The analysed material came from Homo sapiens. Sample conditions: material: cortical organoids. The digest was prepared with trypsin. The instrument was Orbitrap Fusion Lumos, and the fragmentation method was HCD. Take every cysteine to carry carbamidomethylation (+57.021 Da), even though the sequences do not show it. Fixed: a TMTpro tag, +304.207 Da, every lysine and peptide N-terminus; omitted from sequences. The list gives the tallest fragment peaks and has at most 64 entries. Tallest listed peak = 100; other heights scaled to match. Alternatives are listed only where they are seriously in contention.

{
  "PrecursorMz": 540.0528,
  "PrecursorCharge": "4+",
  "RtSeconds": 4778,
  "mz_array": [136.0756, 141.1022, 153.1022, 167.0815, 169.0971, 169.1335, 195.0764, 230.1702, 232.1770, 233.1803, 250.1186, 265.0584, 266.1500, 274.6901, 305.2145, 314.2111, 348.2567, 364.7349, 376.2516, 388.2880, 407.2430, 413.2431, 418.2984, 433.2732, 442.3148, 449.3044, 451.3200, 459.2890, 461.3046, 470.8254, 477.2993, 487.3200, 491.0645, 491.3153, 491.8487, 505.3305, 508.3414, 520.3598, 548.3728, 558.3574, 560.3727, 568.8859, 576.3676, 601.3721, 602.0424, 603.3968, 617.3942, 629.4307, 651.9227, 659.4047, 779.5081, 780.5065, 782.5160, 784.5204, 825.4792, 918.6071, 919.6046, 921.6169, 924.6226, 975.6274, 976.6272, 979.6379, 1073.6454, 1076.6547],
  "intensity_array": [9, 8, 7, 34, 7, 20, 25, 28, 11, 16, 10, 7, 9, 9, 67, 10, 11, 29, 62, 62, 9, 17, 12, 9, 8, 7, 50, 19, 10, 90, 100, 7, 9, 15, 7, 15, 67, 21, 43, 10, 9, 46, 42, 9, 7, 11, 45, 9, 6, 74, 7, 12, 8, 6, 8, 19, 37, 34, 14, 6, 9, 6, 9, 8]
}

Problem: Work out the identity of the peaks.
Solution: y1 (451.3200); y2 (508.3414); y3^2 (470.8254); y4^2 (520.3598); y5^2 (568.8859); b1 (376.2516); b2 (477.2993); b3 (576.3676); y2-17 (491.3153); y5-17^2 (560.3727); y6-98^2 (603.3968); y7-98^2 (651.9227); b2-18 (459.2890); b3-18 (558.3574); b4-98 (659.4047); a1 (348.2567); a2 (449.3044); a3 (548.3728); int PS[+79.9663] (265.0584); int PVK (629.4307); tag ion (305.2145)

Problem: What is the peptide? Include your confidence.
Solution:
#1 ATVT[+79.9663]PS[+79.9663]PVKGK (0.99)

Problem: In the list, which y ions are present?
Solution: y1, y2, y3, y4 and y5.

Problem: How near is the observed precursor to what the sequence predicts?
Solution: Theoretical m/z = 540.0530, thus error = -0.4 ppm.

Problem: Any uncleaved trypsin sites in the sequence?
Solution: 1, on the C-terminal side of K9.